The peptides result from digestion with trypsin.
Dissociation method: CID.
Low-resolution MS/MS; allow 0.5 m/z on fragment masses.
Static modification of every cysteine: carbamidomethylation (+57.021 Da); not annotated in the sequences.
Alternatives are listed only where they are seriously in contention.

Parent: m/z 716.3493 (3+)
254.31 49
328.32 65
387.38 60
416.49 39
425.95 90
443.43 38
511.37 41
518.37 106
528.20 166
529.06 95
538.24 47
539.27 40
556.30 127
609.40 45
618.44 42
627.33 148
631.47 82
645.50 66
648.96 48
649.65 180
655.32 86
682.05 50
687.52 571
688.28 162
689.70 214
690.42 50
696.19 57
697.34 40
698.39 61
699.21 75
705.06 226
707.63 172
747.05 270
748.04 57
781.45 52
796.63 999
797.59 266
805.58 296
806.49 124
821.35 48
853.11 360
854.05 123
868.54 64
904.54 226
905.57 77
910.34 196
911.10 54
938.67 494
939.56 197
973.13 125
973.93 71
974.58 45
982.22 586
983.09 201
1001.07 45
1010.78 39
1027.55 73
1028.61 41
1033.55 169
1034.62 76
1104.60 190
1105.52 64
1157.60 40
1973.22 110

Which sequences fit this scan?
SPSGNIVDFSSTSSYSDLRK (99%)

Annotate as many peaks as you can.
y14++: 796.63
y18++: 982.22
y19+++: 687.52
y17++: 938.67
y15++: 853.11
y13++: 747.05
y12++: 689.70
y16++: 910.34
a6: 528.20
a7: 627.33
b6: 556.30
y18-H2O++: 973.13
b7: 655.32
b13-H2O++: 631.47
y7: 868.54
y6: 781.45
b6-H2O: 538.24
b19++: 1001.07
y5: 618.44
y3: 416.49
b5: 443.43